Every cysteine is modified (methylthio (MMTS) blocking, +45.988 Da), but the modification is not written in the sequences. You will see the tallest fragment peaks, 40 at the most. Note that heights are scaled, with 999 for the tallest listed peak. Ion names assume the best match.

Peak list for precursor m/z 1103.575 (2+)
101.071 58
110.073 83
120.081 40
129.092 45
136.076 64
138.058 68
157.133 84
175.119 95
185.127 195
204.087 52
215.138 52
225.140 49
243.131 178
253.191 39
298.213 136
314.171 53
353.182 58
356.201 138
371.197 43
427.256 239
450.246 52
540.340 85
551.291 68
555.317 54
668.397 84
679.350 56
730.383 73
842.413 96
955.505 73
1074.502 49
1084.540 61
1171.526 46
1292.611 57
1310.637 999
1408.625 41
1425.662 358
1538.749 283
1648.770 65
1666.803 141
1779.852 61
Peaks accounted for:
| m/z | ion |
|---|---|
| 175.119 | y1 |
| 450.246 | y3 |
| 551.291 | y4 |
| 679.350 | y5 |
| 842.413 | y6 |
| 955.505 | y7 |
| 1084.540 | y8 |
| 1310.637 | y10 |
| 1425.662 | y11 |
| 1538.749 | y12 |
| 1666.803 | y13 |
| 185.127 | b2 |
| 298.213 | b3 |
| 427.256 | b4 |
| 540.340 | b5 |
| 668.397 | b6 |
| 1408.625 | y11-NH3 |
| 157.133 | a2 |
| 215.138 | int(LE-CO) |
| 243.131 | int(LE) |
| 101.071 | immonium Q |
| 120.081 | immonium F |
| 136.076 | immonium Y |
Possible peptides:
* ALLELQLDPEELYQTFQR	99%
Formula: C100H156N24O32
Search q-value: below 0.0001
Organism: Gallus gallus
Neutral mass: 2205.135 Da
Order taken from the database: A1-L2, P9-E10, F16-Q17

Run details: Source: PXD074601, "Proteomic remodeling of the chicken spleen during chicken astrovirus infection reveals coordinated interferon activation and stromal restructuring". The sample analysed here came from Gallus gallus. Conditions of this sample: strain: specific-pathogen-free White Leghorn; material: spleen; time: 4 days post-infection. The proteins were cleaved with trypsin. The mass spectrometer was Q Exactive.